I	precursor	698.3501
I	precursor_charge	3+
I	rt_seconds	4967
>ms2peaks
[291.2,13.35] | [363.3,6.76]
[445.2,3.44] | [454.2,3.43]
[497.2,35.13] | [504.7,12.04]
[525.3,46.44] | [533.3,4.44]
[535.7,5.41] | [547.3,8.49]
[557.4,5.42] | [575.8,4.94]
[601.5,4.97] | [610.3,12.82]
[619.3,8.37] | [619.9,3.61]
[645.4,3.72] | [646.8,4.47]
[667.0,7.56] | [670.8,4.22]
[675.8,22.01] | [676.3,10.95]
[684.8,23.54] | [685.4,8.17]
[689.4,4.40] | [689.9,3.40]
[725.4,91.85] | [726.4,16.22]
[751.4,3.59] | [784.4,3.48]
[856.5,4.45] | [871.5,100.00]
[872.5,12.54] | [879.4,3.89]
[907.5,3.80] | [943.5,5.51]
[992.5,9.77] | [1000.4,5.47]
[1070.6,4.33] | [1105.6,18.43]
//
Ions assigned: {"y7": 725.4, "b13(2+)": 684.8, "b13-18(2+)": 675.8, "y7 13C": 726.4, "y6-18 or b12-18(2+)": 610.3, "b10(2+)": 547.3, "b12(2+)": 619.3, "y7(2+)": 363.3, "y9": 943.5, "y10": 1000.4, "y5": 557.4, "b11(2+)": 575.8, "y8": 856.5, "y13-18(2+)": 670.8, "b9": 907.5, "b9(2+)": 454.2}
First choice: TPGTQLHTAWGSMPAPEIAK
Confidence: probable
Modified residues: none
Mass error: -6.1 ppm
Bonds covered: 6 of 19
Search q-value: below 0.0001
Source protein: Alternative oxidase (AB1Y20_011788, A0AB34IJH2)
Protein positions: 237-256
Measured neutral mass: 2092.028 Da
Stretches of unproven order: T1-A9, P14-A15, P16-K20

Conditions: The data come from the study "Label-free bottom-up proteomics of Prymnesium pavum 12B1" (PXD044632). The biological material was derived from Prymnesium parvum. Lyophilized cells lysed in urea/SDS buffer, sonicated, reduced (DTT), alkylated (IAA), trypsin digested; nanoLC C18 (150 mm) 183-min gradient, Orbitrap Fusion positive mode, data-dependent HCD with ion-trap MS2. Sample details: strain: 12B1; material: lyophilized cell pellet; extract: tryptic peptides (urea/SDS lysate). Digestion was done with trypsin. Spectra were acquired by CID fragmentation; the instrument was Orbitrap Fusion. Low-resolution MS/MS; allow 0.5 m/z on fragment masses.